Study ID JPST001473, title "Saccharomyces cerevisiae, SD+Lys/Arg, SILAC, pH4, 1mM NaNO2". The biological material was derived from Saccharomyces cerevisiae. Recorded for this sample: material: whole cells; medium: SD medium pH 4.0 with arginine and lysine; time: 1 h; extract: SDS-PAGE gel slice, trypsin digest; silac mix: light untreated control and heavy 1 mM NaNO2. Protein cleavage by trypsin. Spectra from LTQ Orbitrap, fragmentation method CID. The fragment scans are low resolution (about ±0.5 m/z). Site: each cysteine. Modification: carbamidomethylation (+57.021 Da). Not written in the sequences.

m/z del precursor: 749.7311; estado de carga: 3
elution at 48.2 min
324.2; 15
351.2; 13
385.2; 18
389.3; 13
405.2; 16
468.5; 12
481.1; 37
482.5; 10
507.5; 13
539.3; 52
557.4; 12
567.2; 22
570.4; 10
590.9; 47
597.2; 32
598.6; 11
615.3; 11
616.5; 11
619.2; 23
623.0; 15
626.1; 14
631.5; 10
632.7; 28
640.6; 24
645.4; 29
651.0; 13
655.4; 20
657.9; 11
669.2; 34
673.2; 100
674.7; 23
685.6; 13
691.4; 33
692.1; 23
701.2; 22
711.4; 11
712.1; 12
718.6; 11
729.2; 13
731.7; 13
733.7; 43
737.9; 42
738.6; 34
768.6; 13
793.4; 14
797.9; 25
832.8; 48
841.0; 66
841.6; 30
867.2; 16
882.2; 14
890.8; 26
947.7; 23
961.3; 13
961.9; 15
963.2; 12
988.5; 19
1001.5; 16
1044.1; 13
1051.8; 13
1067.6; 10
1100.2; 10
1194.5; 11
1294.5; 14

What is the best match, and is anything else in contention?
(pyro)-QLENVSSNIVKNAEQHNLVK, 99%

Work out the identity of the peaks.
841.0 is y15++, 590.9 is y10++, 738.6 is y6, 890.8 is y16++, 797.9 is y14++, 640.6 is y11++, 947.7 is y17++, 567.2 is b5, 655.4 is b12++, 1001.5 is b18++, 598.6 is b11++, 1067.6 is b10

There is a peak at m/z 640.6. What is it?
m/z 640.6 is due to y11++, that is, the last 11 residues (VKNAEQHNLVK), charge 2+.

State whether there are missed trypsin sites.
1; cleavage was missed after K11.

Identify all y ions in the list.
y6, y10, y11, y14, y15, y16 and y17.

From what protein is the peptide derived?
Small ribosomal subunit protein uS10 (RPS20, P38701), residues 33 to 52.